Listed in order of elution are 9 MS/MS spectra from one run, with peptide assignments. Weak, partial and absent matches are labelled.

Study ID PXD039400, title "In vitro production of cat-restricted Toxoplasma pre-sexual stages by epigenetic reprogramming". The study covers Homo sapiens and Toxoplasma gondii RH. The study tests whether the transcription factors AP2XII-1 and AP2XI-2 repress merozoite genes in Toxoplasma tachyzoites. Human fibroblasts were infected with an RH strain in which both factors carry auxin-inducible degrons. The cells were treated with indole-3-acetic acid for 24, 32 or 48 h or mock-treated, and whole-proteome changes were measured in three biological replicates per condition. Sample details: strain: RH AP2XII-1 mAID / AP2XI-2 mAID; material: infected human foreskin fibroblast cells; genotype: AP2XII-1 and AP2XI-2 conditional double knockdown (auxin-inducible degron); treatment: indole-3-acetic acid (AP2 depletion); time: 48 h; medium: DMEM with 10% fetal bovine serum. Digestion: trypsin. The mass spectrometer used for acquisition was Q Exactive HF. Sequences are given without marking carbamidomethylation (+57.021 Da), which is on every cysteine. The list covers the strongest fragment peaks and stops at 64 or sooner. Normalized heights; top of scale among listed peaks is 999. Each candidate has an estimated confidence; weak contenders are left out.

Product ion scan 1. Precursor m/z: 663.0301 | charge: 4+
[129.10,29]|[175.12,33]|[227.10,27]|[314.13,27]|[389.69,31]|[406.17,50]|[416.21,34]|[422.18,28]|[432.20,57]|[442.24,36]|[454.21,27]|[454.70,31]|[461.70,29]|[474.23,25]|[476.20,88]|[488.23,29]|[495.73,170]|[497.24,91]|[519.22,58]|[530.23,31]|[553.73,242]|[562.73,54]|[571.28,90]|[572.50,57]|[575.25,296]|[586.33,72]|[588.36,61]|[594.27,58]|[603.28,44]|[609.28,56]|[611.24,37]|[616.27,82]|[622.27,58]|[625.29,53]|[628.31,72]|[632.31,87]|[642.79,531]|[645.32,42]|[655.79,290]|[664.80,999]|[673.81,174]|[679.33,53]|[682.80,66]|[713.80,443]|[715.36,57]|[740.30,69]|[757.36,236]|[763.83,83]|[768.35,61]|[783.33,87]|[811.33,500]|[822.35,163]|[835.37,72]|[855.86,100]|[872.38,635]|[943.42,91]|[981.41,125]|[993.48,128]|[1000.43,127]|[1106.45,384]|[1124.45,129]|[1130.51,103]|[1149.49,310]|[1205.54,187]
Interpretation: not identified
Several fragments fit a peptide of similar m/z: RGDIEGEDAGECTNPACTCKPCR/4 at m/z 664.03, with 175.12 is y(1), 432.20 is y(3), 442.24 is b(4), 571.28 is b(5), 628.31 is b(6), 872.38 is b(8), 943.42 is b(9), 981.41 is y(7), 1000.43 is b(10), 1149.49 is y(9)

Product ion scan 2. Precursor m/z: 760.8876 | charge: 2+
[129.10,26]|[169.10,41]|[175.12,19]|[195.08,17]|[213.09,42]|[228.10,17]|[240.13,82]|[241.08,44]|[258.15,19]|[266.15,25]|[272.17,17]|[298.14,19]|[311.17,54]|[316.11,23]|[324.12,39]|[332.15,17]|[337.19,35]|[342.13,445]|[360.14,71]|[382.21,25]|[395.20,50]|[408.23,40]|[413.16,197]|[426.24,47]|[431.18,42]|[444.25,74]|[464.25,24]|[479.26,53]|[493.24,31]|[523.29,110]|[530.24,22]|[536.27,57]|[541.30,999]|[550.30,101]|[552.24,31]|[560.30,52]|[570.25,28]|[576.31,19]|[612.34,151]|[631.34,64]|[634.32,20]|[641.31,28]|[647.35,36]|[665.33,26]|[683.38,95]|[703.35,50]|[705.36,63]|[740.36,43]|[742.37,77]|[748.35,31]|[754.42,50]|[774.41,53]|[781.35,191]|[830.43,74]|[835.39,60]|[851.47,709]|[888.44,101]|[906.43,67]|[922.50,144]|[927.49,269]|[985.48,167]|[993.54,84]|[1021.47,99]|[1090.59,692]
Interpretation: [+42.0106]-SETAPAAPAAAPPAEK
Assignment confidence: high
Marked peaks: 444.25 is y(4), 541.30 is y(5), 612.34 is y(6), 683.38 is y(7), 851.47 is y(9), 426.24 is y(9)(2+), 922.50 is y(10), 993.54 is y(11), 1090.59 is y(12), 360.14 is b(3), 431.18 is b(4), 129.10 is y(1)-H2O, 258.15 is y(2)-H2O, 523.29 is y(5)-H2O, 241.08 is b(2)-H2O, 342.13 is b(3)-H2O, 332.15 is a(3), 169.10 is AP internal, 240.13 is APA internal, 266.15 is APP internal, 311.17 is APAA internal, 337.19 is PAAP internal, 408.23 is PAAPA internal, 479.26 is PAAPAA internal

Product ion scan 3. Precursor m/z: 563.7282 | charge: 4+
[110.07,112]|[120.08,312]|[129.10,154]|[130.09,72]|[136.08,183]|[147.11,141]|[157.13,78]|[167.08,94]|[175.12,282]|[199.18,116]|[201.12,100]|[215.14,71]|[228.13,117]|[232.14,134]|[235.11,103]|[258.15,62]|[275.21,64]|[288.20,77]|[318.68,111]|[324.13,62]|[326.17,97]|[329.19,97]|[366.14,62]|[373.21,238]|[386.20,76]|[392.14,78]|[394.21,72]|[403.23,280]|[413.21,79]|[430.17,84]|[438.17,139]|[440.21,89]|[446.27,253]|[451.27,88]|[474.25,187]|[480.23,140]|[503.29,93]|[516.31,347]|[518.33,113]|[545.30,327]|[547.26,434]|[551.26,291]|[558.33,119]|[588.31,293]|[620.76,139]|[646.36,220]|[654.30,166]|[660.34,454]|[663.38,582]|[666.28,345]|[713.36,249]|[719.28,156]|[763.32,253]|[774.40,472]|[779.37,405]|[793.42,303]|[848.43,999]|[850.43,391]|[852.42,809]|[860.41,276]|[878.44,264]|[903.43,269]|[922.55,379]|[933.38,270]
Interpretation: not identified

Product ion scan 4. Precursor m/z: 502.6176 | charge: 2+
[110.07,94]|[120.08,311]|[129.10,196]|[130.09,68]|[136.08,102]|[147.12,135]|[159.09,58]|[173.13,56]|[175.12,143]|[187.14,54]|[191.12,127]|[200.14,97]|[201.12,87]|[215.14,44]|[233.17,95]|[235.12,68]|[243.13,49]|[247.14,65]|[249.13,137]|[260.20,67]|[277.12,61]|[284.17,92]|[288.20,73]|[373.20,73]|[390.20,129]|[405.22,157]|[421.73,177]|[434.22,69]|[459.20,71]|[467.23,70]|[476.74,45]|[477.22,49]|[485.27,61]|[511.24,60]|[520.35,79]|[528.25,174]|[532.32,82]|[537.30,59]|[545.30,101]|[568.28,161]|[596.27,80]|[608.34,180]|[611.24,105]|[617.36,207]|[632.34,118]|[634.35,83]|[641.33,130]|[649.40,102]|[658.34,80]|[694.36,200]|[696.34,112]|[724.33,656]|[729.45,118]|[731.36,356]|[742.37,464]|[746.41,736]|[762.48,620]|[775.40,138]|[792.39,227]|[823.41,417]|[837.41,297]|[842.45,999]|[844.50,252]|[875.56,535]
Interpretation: unassigned

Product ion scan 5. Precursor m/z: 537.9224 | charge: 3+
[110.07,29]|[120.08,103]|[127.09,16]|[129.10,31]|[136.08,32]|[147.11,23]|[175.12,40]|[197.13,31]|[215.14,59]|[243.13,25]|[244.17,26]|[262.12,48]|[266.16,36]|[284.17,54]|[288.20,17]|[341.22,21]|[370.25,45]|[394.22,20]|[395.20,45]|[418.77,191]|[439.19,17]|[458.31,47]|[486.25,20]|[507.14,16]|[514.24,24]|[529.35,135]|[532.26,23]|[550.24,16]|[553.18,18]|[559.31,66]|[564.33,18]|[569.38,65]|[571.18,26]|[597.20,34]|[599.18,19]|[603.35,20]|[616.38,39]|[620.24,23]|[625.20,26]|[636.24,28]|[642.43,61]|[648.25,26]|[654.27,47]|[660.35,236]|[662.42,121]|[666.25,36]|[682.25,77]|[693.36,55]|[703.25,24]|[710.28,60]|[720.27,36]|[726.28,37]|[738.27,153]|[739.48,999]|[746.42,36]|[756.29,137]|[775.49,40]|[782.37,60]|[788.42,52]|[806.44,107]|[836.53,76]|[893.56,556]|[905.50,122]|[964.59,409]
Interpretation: unassigned

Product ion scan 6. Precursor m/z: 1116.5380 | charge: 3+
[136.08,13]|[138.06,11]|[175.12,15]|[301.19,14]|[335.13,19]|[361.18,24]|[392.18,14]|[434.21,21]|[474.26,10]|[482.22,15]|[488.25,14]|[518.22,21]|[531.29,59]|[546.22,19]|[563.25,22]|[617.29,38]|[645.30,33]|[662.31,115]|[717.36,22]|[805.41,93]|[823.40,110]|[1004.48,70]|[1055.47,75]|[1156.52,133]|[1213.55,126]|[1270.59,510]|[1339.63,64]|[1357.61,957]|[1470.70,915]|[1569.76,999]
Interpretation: no reliable match

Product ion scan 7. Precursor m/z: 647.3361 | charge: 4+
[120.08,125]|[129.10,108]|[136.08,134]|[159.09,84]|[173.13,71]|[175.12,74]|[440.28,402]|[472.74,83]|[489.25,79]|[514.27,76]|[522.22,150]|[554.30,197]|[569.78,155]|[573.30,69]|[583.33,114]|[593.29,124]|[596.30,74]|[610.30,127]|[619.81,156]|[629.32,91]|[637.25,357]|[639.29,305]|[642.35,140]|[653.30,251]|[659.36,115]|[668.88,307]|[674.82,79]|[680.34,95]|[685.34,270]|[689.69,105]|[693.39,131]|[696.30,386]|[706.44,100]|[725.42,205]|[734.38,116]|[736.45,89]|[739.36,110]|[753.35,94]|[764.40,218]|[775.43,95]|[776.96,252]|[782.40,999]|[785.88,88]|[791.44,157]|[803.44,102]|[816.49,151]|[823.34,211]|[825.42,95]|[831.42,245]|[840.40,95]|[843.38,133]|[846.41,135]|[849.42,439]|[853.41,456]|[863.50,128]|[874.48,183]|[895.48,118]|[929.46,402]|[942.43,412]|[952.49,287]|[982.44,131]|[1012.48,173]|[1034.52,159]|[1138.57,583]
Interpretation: KFELEGVACTTVIPVVFPHDGDR
Assignment confidence: fairly high
Marked peaks: 175.12 is y(1), 696.30 is y(6), 843.38 is y(7), 942.43 is y(8), 1138.57 is y(10), 569.78 is y(10)(2+), 803.44 is b(7), 874.48 is b(8), 629.32 is b(5)-H2O, 764.40 is b(14)-H2O(2+), 775.43 is a(7), 120.08 is imm(F)

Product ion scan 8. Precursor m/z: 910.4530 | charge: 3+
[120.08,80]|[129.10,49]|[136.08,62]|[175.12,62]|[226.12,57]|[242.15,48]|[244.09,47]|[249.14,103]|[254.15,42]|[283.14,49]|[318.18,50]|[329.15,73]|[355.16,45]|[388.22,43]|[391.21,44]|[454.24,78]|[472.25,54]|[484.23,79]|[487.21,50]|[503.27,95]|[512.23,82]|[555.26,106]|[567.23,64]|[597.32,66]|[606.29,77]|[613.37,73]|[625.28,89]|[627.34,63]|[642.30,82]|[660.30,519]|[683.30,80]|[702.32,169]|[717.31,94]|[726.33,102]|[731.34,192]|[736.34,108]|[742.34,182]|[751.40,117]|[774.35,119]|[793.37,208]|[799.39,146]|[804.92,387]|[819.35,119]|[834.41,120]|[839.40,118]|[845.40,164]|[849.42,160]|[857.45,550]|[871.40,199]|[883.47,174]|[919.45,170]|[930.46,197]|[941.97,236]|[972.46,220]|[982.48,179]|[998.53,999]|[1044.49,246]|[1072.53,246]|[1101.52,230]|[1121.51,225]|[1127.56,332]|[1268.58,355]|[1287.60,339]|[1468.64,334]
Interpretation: no confident match

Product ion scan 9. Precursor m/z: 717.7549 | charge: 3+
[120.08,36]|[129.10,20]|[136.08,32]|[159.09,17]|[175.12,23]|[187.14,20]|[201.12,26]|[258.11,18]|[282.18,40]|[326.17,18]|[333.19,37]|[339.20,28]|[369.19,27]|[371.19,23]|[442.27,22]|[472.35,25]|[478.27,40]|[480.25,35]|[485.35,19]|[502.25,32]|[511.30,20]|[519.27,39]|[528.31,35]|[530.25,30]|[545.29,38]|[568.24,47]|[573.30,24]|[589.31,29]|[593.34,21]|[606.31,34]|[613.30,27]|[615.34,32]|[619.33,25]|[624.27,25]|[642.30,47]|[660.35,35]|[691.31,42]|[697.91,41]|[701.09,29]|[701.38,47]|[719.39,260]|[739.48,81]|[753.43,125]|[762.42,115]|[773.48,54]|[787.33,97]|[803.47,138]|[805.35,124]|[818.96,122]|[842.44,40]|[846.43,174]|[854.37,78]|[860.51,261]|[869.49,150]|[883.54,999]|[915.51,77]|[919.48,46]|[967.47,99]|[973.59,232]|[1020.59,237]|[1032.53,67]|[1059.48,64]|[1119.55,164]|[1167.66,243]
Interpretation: LSVLTIEGGIFHPSAIAAVVR via the M+1 peak
Assignment confidence: fairly high
Marked peaks: 175.12 is y(1), 883.54 is y(9), 442.27 is y(9)(2+), 1020.59 is y(10), 1167.66 is y(11), 697.91 is y(14)(2+), 762.42 is y(15)(2+), 818.96 is y(16)(2+), 869.49 is y(17)(2+), 201.12 is b(2), 753.43 is y(15)-H2O(2+), 282.18 is b(3)-H2O, 120.08 is imm(F)